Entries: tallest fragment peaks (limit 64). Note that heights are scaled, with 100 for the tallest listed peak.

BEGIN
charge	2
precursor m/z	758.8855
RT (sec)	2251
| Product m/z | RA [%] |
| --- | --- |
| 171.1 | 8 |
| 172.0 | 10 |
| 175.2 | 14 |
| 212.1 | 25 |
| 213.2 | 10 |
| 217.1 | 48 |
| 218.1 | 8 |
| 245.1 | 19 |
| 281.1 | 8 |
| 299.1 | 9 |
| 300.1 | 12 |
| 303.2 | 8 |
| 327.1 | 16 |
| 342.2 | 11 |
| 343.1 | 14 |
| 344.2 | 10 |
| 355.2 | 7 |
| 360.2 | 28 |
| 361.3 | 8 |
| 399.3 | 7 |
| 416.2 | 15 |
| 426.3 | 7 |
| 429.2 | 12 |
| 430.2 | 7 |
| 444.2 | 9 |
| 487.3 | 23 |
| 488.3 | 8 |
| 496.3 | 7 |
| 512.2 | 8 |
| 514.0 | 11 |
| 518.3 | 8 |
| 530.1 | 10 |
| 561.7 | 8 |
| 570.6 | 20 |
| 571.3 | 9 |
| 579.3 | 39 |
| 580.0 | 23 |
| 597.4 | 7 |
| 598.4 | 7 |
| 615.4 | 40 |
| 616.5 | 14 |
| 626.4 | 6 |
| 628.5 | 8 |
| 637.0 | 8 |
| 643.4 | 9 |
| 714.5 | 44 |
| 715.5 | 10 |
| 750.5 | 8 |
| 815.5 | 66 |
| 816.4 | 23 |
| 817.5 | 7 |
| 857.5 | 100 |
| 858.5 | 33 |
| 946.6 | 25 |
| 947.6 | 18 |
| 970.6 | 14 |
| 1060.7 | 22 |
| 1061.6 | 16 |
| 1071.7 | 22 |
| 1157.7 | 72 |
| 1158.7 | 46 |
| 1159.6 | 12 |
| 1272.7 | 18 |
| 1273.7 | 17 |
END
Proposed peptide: MLDPNMTVQALQR (confidence 99%)
Chemical formula: C63H109N19O20S2 | Mass error: +1.8 ppm | Species: Ruminiclostridium cellulolyticum | Measured neutral mass: 1515.756 Da
Peak identities: 175.2 y1; 303.2 y2; 487.3 y4; 615.4 y5; 714.5 y6; 815.5 y7; 946.6 y8; 1060.7 y9; 1157.7 y10; 579.3 y10^2; 1272.7 y11; 637.0 y11^2; 245.1 b2; 360.2 b3; 571.3 b5; 597.4 y5-H2O; 342.2 b3-H2O; 217.1 a2; 429.2 a4; 361.3 b3 iso1; 488.3 y4 iso1; 616.5 y5 iso1; 715.5 y6 iso1; 816.4 y7 iso1; 947.6 y8 iso1; 1061.6 y9 iso1; 1158.7 y10 iso1; 1273.7 y11 iso1

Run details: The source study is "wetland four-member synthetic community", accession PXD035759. Sample conditions: organism: Ruminiclostridium cellulolyticum + Desulfovibrio vulgaris + Methanospirillum hungatei + Methanosaeta concilii; strain: H10 + Hildenborough + JF-1 + GP6; material: cells (quad-culture cell pellet); medium: modified VM medium with 10 g/L cellulose. The digesting enzyme was trypsin. Instrument and fragmentation method: LTQ Orbitrap Elite, HCD. Fragments were measured at unit resolution, so match them within 0.5 m/z.